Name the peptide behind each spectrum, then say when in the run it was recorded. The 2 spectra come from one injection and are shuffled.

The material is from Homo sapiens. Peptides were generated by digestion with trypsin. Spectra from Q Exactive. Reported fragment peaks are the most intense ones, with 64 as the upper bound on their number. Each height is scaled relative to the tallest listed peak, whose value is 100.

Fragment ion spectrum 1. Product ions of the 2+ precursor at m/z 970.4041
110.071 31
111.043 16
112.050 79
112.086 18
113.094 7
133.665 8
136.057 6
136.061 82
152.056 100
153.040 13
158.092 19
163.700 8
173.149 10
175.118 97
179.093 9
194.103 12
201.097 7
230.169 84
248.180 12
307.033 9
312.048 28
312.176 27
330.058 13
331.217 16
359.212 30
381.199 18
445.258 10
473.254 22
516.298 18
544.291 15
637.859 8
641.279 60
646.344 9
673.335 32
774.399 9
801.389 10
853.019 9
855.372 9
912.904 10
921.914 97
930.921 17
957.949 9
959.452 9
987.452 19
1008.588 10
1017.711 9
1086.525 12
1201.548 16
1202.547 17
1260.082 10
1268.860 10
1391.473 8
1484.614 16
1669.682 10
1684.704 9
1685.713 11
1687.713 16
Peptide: [TMT6plex]-ENAEQGEVDMES[Phospho]HR
ID confidence: 0.99
Interpreted peaks: 175.118 [y(1)], 230.169 [whole tag], 641.279 [y(5)-H3PO4], 673.335 [b(4)], 110.071 [H immonium], 359.212 [b(1)], 312.176 [y(2)], 473.254 [b(2)], 158.092 [y(1)-NH3], 987.452 [b(7)], 516.298 [a(3)], 112.086 [R-NH3 immonium], 381.199 [y(3)-H3PO4], 1202.547 [b(9) iso1], 1201.548 [b(9)], 331.217 [a(1)], 544.291 [b(3)], 1086.525 [b(8)], 801.389 [b(5)], 445.258 [a(2)], 855.372 [y(7)-H3PO4]
Recorded at 42.7 min

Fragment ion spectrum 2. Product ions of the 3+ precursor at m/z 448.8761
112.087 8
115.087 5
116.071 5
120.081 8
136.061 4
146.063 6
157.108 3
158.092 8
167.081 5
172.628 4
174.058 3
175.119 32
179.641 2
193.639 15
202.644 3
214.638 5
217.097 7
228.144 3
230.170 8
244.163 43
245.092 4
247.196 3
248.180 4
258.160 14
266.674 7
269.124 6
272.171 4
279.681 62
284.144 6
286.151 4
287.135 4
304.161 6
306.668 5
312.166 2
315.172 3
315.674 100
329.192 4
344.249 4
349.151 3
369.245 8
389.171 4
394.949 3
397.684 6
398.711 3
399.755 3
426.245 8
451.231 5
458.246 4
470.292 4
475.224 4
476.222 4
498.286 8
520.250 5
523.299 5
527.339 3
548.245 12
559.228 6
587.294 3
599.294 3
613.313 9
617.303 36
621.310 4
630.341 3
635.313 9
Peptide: [TMT6plex]-REDPS[Phospho]FER
ID confidence: 0.99
Interpreted peaks: 315.674 [b(3)++], 617.303 [y(5)-H3PO4], 175.119 [y(1)], 193.639 [b(1)++], 258.160 [b(2)++], 613.313 [b(3)-NH3], 112.087 [R-NH3 immonium], 120.081 [F immonium], 498.286 [b(2)-NH3], 158.092 [y(1)-NH3], 230.170 [whole tag], 304.161 [y(2)], 306.668 [b(3)-H2O++], 520.250 [y(4)-H3PO4], 451.231 [y(3)], 286.151 [y(2)-H2O], 287.135 [y(2)-NH3], 398.711 [b(5)-H3PO4++], 630.341 [b(3)], 157.108 [y(1)-H2O]
Recorded at 39.6 min